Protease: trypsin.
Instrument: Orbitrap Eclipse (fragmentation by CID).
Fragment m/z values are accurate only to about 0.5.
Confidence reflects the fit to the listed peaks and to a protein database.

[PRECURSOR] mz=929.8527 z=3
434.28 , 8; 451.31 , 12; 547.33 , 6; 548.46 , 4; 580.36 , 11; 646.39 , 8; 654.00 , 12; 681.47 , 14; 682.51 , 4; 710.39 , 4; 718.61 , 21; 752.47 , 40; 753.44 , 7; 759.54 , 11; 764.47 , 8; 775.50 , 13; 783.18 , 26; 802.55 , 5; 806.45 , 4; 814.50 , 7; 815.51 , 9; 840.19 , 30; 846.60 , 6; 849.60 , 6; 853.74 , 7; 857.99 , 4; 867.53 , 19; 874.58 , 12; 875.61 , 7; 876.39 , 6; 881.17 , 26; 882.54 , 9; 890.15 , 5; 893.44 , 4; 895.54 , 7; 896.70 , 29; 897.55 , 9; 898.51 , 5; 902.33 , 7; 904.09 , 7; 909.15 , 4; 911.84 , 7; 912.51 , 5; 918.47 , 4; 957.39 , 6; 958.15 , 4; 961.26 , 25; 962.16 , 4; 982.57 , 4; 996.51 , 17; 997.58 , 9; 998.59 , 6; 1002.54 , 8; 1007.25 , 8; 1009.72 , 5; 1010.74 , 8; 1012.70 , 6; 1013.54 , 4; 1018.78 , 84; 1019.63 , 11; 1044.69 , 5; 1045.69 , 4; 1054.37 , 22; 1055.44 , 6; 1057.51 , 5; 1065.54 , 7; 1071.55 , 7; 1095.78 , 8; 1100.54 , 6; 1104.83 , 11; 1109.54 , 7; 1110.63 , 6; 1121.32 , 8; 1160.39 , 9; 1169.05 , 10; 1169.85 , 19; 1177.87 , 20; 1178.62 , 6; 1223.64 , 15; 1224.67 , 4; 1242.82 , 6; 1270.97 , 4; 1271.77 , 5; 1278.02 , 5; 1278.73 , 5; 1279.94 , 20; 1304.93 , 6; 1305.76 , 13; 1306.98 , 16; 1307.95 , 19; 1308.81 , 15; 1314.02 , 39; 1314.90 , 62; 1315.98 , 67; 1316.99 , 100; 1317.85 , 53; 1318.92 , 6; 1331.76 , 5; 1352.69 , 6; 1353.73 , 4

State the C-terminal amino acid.
Lysine, i.e. K.

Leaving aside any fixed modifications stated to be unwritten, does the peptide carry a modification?
Yes, namely a TMTpro tag on the N-terminus, a TMTpro tag on K6 and a TMTpro tag on K16.

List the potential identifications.
[TMTpro]-EIVEVK[TMTpro]EENIEDATEK[TMTpro]
Estimated probability: 99%

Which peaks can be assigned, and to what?
451.31: y1; 547.33: b2; 580.36: y2; 646.39: b3; 654.00: b6(2+); 681.47: y3; 682.51: y3 M+1; 718.61: b7(2+); 752.47: y4; 753.44: y4 M+1; 775.50: b4; 783.18: b8(2+); 840.19: b9(2+); 867.53: y5; 874.58: b5; 875.61: b5 M+1; 896.70: b10(2+); 961.26: b11(2+); 996.51: y6; 997.58: y6 M+1; 1007.25: y12(2+); 1018.78: b12(2+); 1054.37: b13(2+); 1104.83: b14(2+); 1109.54: y7; 1110.63: y7 M+1; 1121.32: y14(2+); 1160.39: b15-H2O(2+); 1177.87: y15(2+); 1223.64: y8; 1224.67: y8 M+1; 1306.98: b6; 1352.69: y9; 1353.73: y9 M+1

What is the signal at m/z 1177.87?
The annotation at m/z 1177.87 is y15(2+), which stands for the last 15 residues (IVEVKEENIEDATEK), charge 2+.

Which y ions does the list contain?
y1, y2, y3, y4, y5, y6, y7, y8, y9, y12, y14 and y15.